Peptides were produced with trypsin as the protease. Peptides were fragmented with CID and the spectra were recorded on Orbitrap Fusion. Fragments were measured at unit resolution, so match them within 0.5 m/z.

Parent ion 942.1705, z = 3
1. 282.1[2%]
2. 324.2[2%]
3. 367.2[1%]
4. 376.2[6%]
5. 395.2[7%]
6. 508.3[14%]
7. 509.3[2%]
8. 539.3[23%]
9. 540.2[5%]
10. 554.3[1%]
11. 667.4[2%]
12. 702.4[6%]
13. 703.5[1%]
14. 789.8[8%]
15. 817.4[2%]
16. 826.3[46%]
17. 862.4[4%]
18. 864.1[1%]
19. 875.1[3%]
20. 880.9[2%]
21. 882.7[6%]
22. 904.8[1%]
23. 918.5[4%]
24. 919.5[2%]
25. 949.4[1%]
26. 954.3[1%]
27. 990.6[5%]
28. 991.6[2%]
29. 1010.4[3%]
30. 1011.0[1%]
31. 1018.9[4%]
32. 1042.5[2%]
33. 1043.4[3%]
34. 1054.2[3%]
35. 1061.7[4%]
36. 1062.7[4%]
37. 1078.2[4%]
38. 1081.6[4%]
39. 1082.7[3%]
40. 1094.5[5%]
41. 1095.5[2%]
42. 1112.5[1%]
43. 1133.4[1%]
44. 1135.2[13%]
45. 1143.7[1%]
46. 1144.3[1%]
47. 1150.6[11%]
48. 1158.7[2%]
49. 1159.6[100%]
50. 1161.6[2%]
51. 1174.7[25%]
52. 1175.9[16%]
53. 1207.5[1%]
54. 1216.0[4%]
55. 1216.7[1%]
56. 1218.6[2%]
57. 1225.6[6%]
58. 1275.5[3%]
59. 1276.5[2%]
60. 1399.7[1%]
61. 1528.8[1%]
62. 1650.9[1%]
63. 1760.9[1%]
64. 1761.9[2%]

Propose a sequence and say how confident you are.
* [Acetyl]-AAPLIPLSQQIPTGNSLYESYYK[TMT6plex]: 0.99

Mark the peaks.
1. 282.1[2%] [none]
2. 324.2[2%] [none]
3. 367.2[1%] [none]
4. 376.2[6%] [y1]
5. 395.2[7%] [b4]
6. 508.3[14%] [b5]
7. 509.3[2%] [b5 13C]
8. 539.3[23%] [y2]
9. 540.2[5%] [y2 13C]
10. 554.3[1%] [none]
11. 667.4[2%] [none]
12. 702.4[6%] [y3]
13. 703.5[1%] [y3 13C]
14. 789.8[8%] [y4]
15. 817.4[2%] [none]
16. 826.3[46%] [y12++]
17. 862.4[4%] [none]
18. 864.1[1%] [none]
19. 875.1[3%] [none]
20. 880.9[2%] [none]
21. 882.7[6%] [y13++]
22. 904.8[1%] [none]
23. 918.5[4%] [y5]
24. 919.5[2%] [y5 13C]
25. 949.4[1%] [none]
26. 954.3[1%] [none]
27. 990.6[5%] [none]
28. 991.6[2%] [none]
29. 1010.4[3%] [none]
30. 1011.0[1%] [none]
31. 1018.9[4%] [none]
32. 1042.5[2%] [none]
33. 1043.4[3%] [none]
34. 1054.2[3%] [y16++]
35. 1061.7[4%] [b10]
36. 1062.7[4%] [none]
37. 1078.2[4%] [none]
38. 1081.6[4%] [y6]
39. 1082.7[3%] [y6 13C]
40. 1094.5[5%] [none]
41. 1095.5[2%] [none]
42. 1112.5[1%] [none]
43. 1133.4[1%] [none]
44. 1135.2[13%] [none]
45. 1143.7[1%] [none]
46. 1144.3[1%] [none]
47. 1150.6[11%] [y18-NH3++ or y18-H2O++]
48. 1158.7[2%] [none]
49. 1159.6[100%] [y18++]
50. 1161.6[2%] [none]
51. 1174.7[25%] [b11]
52. 1175.9[16%] [b11 13C]
53. 1207.5[1%] [none]
54. 1216.0[4%] [none]
55. 1216.7[1%] [none]
56. 1218.6[2%] [none]
57. 1225.6[6%] [none]
58. 1275.5[3%] [none]
59. 1276.5[2%] [none]
60. 1399.7[1%] [none]
61. 1528.8[1%] [none]
62. 1650.9[1%] [y12]
63. 1760.9[1%] [none]
64. 1761.9[2%] [none]

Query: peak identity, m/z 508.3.
The ion b5 accounts for m/z 508.3: the first 5 residues (AAPLI), charge 1+.

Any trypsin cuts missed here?
Missed sites: 0.

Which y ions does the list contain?
y1, y2, y3, y4, y5, y6, y12, y13, y16 and y18.

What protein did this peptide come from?
Epidermal growth factor receptor substrate 15-like 1 (EPS15L1, Q9UBC2), residues 2 to 24.